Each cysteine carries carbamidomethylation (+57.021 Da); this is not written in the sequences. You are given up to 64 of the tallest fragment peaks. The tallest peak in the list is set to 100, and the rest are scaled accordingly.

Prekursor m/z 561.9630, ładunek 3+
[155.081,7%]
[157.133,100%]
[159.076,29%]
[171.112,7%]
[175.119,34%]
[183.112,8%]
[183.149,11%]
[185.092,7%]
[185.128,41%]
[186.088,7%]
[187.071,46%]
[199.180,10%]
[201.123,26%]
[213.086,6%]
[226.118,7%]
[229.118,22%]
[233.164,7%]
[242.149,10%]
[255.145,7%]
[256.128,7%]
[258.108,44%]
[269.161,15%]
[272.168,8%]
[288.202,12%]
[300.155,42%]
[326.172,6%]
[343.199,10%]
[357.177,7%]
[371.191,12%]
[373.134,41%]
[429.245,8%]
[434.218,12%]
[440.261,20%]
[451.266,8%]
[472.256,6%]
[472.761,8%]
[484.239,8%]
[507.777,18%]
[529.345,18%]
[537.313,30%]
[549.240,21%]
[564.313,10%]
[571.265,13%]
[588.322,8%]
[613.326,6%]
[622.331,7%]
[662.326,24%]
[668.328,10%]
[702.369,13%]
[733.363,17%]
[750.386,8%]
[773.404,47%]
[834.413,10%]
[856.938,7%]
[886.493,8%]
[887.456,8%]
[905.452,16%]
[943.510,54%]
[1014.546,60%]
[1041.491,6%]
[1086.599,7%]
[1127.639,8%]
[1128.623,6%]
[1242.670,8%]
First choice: ALDAADIAGIANHYIR [confident, 99%]
Modifications: none | Chemical formula: C74H118N22O23 | Precursor mass error: -4.1 ppm | Share of listed intensity explained: 68% | Cleavages seen: 14 of 15 | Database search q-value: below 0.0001 | Residues the ladder does not order: A1-L2
Peak labels: 157.133: a_2; 159.076: int DA-28; 171.112: int GI; 175.119: y_1; 185.128: b_2; 186.088: int AN; 187.071: int DA; 201.123: int LD-28; 229.118: int LD; 242.149: int IAG; 258.108: int DAA; 288.202: y_2; 300.155: b_3; 343.199: a_4; 357.177: int DIAG; 371.191: b_4; 373.134: int DAAD; 451.266: y_3; 472.256: y_8^2; 507.777: y_9^2; 564.313: y_10^2; 588.322: y_4; 613.326: y_11-17^2; 702.369: y_5; 750.386: y_14^2; 773.404: y_6; 886.493: y_7; 943.510: y_8; 1014.546: y_9; 1127.639: y_10; 1242.670: y_11

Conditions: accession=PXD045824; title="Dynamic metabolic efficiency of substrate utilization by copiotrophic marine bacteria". Organisms in this study: Alteromonas macleodii and Ruegeria pomeroyi DSS-3. Experimental condition: strain: DSS-3; material: cells; medium: acetate. The sample was digested using trypsin. Measured on Orbitrap Fusion.